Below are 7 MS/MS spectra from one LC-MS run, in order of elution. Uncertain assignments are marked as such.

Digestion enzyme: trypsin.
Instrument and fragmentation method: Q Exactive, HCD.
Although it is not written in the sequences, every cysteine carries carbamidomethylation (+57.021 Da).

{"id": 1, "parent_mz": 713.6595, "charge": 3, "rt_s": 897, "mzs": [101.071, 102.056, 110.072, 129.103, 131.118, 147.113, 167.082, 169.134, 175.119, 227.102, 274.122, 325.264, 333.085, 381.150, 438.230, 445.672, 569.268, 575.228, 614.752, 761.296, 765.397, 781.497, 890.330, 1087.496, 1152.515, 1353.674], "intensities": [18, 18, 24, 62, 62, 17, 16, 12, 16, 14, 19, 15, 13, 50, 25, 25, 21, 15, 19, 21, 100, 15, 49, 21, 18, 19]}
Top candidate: HGHNEADEPSATQPVMYQK
ID confidence: highly likely
Mods: none
Precursor mass error: +3.7 ppm
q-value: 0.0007
Measured neutral mass: 2137.957 Da
Interpreted peaks: y1 +K (147.11); y3 +YQ (438.23); y4 +M (569.27); y6 +PV (765.40); b5 (575.23); b7 +AD (761.30); b7++ (381.15); b8 +E (890.33); b8++ (445.67); y1-H2O (129.10); b12-H2O++ (614.75); int EP (227.10); immonium Q (101.07); immonium E (102.06); immonium H (110.07)

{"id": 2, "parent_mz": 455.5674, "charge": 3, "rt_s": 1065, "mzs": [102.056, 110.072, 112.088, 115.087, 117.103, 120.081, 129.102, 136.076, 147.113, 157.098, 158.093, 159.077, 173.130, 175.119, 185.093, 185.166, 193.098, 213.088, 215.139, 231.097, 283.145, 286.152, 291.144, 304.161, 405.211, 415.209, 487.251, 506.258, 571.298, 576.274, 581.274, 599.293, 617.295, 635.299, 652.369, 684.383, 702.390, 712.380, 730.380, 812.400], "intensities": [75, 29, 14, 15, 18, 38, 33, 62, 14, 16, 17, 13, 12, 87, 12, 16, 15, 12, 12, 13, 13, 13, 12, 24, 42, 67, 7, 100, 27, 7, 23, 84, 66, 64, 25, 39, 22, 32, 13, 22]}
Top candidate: EFRPSIETTER
ID confidence: almost certain
Mods: none
Precursor mass error: +5.3 ppm
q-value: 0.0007
Measured neutral mass: 1363.680 Da
Interpreted peaks: y1 +R (175.12); y2 +E (304.16); y3 +T (405.21); y4 +T (506.26); y5 +E (635.30); b5 (617.30); b6 +I (730.38); y1-NH3 (158.09); y2-H2O (286.15); b3-H2O (415.21); b5-H2O (599.29); b6-H2O (712.38); a1 (102.06); a6 (702.39); int PS-CO (157.10); int PS (185.09); int ET-H2O (213.09); int ET (231.10); immonium R-NH3 (112.09); immonium F (120.08)

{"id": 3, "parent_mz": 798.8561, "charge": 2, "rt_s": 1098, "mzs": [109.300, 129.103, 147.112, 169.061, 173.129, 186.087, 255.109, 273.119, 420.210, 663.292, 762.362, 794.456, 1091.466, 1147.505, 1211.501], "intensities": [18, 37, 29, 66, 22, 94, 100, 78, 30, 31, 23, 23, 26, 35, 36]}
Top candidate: GQSLGGGM(ox)MVQDDSAK
ID confidence: about even
Not ruled out: GQSLGGGMM(ox)VQDDSAK [about even]
Localization is not certain.
Measured neutral mass: 1595.698 Da
Interpreted peaks (top candidate): y1 +K (147.11); y4 +DSA (420.21); y6 +QD (663.29); y7 +V (762.36); y12 (1211.50); b2 +GQ (186.09); b3 +S (273.12); y1-H2O (129.10); y12-CH4SO (1147.51); b2-NH3 (169.06); b3-H2O (255.11)

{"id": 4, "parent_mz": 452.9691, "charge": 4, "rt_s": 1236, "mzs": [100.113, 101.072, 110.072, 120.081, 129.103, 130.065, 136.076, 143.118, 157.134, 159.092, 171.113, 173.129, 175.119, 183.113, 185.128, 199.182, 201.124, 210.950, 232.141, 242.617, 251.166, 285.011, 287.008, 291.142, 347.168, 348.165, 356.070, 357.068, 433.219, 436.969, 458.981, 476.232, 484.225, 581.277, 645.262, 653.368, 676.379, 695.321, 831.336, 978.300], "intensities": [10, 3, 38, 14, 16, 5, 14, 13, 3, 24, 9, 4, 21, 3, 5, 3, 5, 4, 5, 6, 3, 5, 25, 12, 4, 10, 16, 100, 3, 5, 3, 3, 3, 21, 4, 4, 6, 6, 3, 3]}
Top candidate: M(ox)DRPEWIAVNPHDGR
ID confidence: almost certain
Mods: oxidation on M1
Precursor mass error: +2.7 ppm
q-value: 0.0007
Measured neutral mass: 1807.847 Da
Interpreted peaks: y1 +R (175.12); y2 +G (232.14); y3 +D (347.17); y4 +H (484.23); y4++ (242.62); y5 +P (581.28); y5++ (291.14); y6 +N (695.32); y6++ (348.17); y8++ +AV (433.22); b5 (645.26); b6 +W (831.34); precursor-CH4SO++++ (436.97); immonium H (110.07); immonium W (159.09)

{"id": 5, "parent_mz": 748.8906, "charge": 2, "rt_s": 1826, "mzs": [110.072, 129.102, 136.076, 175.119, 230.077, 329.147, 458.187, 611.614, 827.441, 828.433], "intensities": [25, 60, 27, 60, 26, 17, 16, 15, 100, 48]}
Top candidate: DNVELVPIGQAEGR
ID confidence: highly likely
Mods: none
Precursor mass error: +2.4 ppm
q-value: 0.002
Measured neutral mass: 1495.767 Da
Interpreted peaks: y1 +R (175.12); y8 (827.44); b2 +DN (230.08); b3 +V (329.15); b4 +E (458.19)

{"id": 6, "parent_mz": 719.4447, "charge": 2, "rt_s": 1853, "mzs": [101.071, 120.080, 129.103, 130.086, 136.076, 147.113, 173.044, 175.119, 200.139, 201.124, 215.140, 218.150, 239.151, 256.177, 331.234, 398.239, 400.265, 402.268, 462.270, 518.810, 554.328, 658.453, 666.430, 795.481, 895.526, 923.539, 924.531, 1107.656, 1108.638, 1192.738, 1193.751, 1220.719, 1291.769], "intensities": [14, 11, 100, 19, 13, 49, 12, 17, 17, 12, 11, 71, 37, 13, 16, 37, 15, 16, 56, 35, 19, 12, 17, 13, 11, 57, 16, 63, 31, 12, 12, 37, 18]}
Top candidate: VRPSILEQIAIAK
ID confidence: almost certain
Mods: none
Precursor mass error: +2.3 ppm
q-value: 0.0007
Measured neutral mass: 1436.875 Da
Interpreted peaks: y1 +K (147.11); y2 +A (218.15); y3 +I (331.23); y4 +A (402.27); b2 +VR (256.18); b6 (666.43); b7 +E (795.48); b7++ (398.24); b8 +Q (923.54); b8++ (462.27); b9++ +I (518.81); b10 +A (1107.66); b10++ (554.33); b11 +I (1220.72); b12 +A (1291.77); y1-H2O (129.10); y1-NH3 (130.09); y2-H2O (200.14); y2-NH3 (201.12); b2-NH3 (239.15); a11 (1192.74); immonium Q (101.07); a11 M+1 (1193.75)

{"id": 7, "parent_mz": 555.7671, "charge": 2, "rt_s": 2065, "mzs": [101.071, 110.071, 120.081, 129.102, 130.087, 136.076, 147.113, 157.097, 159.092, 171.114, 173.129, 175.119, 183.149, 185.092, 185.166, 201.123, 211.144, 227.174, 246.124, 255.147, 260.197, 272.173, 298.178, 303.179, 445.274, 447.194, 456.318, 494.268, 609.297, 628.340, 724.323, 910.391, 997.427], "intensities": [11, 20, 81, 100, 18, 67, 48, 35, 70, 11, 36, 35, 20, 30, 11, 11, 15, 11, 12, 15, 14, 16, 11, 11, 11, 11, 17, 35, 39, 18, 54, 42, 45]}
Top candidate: LSWDDAFTR
ID confidence: almost certain
Mods: none
Precursor mass error: +4.9 ppm
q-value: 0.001
Measured neutral mass: 1109.520 Da
Interpreted peaks: y1 +R (175.12); y4 +AFT (494.27); y5 +D (609.30); y6 +D (724.32); y7 +W (910.39); y8 +S (997.43); b2 +LS (201.12); y7-NH3++ (447.19); a2 (173.13); immonium F (120.08); immonium W (159.09)